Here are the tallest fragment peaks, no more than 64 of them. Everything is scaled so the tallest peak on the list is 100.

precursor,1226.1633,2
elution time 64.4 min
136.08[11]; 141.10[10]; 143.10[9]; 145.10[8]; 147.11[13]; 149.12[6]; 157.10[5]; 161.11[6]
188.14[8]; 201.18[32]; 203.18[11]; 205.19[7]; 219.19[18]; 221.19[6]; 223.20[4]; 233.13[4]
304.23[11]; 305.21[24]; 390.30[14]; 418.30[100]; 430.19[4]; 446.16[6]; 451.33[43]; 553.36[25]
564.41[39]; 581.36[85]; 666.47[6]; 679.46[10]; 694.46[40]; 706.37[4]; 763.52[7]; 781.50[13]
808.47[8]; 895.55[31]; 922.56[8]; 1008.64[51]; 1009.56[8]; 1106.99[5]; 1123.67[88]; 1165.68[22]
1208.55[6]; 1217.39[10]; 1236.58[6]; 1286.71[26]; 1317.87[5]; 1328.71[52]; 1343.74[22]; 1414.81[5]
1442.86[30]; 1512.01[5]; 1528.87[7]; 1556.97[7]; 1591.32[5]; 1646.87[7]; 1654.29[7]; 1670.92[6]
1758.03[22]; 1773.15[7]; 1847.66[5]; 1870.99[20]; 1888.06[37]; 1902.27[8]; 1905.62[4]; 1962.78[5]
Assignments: y1 451.33, y2 564.41, y3 679.46, y4 808.47, y5 922.56, y6 1009.56, y8 1165.68, y9 1328.71, y11 1556.97, y12 1670.92, y13 1758.03, y14 1870.99, b1 418.30, b2 581.36, b3 694.46, b4 781.50, b5 895.55, b6 1008.64, b7 1123.67, b8 1286.71, b9 1343.74, b10 1442.86, b14 1888.06, b4-18 763.52, a1 390.30, a2 553.36, a3 666.47, a10 1414.81, p-18^2 1217.39, Imm-Y 136.08
Proposed peptides: {"(itraq8)-LYISNLDYGVSNEDIK(itraq8)": 0.99}
Modified residues: an iTRAQ 8-plex tag on the N-terminus and an iTRAQ 8-plex tag on K16
Molecular formula: C96[13C]14H175N25[15N]2O35
Calculated monoisotopic mass: 2450.3154 Da
Precursor error: -1.4 ppm
Cleavages seen: 15 of 15
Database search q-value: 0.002

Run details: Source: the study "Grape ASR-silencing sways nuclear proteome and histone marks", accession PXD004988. The biological source of the sample is Vitis vinifera. The study examines how RNAi knockdown of the grape ASR gene VvMSA affects the nuclear proteome of embryogenic cells. Nuclear proteins from wild-type and VvMSA-RNAi cells, four biological replicates each, were split into three sequential extraction fractions. Each fraction set was compared by iTRAQ 8-plex after SCX peptide fractionation. Experimental condition: strain: 41B embryogenic cell line; material: nuclei of embryogenic suspension cells; medium: half-strength MS medium with glycerol, maltose and naphthoxyacetic acid; extract: NaCl fraction (nucleosolic proteins); itraq mix: wild type (4 channels) and VvMSA-RNAi (4 channels). Cleavage enzyme: trypsin. Acquisition was done on LTQ Orbitrap Velos. Fragment masses are of low resolution, good to about 0.5 m/z.